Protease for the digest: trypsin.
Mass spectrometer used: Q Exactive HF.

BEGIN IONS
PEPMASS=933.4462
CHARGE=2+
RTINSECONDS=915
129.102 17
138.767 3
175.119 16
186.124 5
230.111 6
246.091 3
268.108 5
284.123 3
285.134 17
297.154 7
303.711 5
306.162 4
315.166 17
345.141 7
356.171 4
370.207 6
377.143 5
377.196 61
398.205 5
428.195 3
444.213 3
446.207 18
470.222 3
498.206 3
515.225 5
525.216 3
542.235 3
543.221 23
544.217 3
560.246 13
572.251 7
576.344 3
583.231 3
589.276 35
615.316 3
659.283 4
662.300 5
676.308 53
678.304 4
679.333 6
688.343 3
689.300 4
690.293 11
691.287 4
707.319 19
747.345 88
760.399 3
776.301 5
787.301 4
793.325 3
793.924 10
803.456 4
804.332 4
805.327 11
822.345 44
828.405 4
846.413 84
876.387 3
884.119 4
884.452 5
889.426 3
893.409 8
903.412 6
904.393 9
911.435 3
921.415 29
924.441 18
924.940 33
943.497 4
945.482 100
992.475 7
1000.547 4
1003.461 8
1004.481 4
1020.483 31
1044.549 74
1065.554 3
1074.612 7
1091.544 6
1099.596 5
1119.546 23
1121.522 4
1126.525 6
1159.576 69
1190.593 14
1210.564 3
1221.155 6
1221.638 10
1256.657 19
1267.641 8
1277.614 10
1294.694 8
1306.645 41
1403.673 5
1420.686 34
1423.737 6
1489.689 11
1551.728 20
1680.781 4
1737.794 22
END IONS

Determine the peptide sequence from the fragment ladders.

Precursor: m/z 933.4462; charge: 2+; neutral mass: 1864.878 Da.

y series from the C-terminal end, starting value H2O + H+ (19.018):
y1 175.119: +156.101 = R
y2 306.162: +131.043 = M
y3 377.196: +71.034 = A
y5 589.276: +212.080 = a gap that fits D + P (order open)
y6 676.308: +87.032 = S
y7 747.345: +71.037 = A
y8 846.413: +99.068 = V
y9 945.482: +99.069 = V
y10 1044.549: +99.067 = V
y11 1159.576: +115.027 = D
y12 1306.645: +147.069 = F
y13 1420.686: +114.041 = N
y14 1551.728: +131.042 = M
y15 1680.781: +129.053 = E
y16 1737.794: +57.013 = G
Subtract the last y ion from the whole peptide (MH+): 128.09 = K

Take a proton (1.007) as the start and read the b series from the N-terminus:
b2 186.124: +185.117 = a gap that fits G + K (order open)
b3 315.166: +129.042 = E
b4 446.207: +131.041 = M
b5 560.246: +114.039 = N
b6 707.319: +147.073 = F
b7 822.345: +115.026 = D
b8 921.415: +99.070 = V
b9 1020.483: +99.068 = V
b10 1119.546: +99.063 = V
b11 1190.593: +71.047 = A
b12 1277.614: +87.021 = S
b14 1489.689: +212.075 = a gap that fits D + P (order open)
Last b ion to whole peptide (MH+, less water): 358.19 = a gap of unknown composition

From these steps alone: KGEMNFDVVVAS<212.075>AMR.

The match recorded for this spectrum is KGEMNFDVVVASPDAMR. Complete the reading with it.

212.075 Da is PD, whose residues add up to 212.080.
Total: 1864.881 Da calculated, 1864.878 Da from the precursor.

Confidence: 0.99
Matched peaks: 175.119 = y1; 186.124 = b2; 246.091 = internal MN; 284.123 = internal PDA; 297.154 = b3-H2O; 306.162 = y2; 315.166 = b3; 377.143 = internal NFD; 377.196 = y3; 428.195 = b4-H2O; 446.207 = b4; 542.235 = b5-H2O; 543.221 = b5-NH3; 560.246 = b5; 572.251 = y5-NH3; 589.276 = y5; 659.283 = y6-NH3; 676.308 = y6; 690.293 = b6-NH3; 707.319 = b6; 747.345 = y7; 804.332 = b7-H2O; 822.345 = b7; 828.405 = y8-H2O; 846.413 = y8; 904.393 = b8-NH3; 921.415 = b8; 924.441 = precursor-H2O++; 924.940 = precursor-NH3++; 945.482 = y9; 1003.461 = b9-NH3; 1020.483 = b9; 1044.549 = y10; 1119.546 = b10; 1159.576 = y11; 1190.593 = b11; 1277.614 = b12; 1306.645 = y12; 1403.673 = y13-NH3; 1420.686 = y13; 1489.689 = b14; 1551.728 = y14; 1680.781 = y15; 1737.794 = y16
Probably co-isolated: TQDVEGYSALQVTAGTVK (2+), giving 230.111 = b2; 345.141 = b3; 1074.612 = y11; 1294.694 = y13; 1423.737 = y14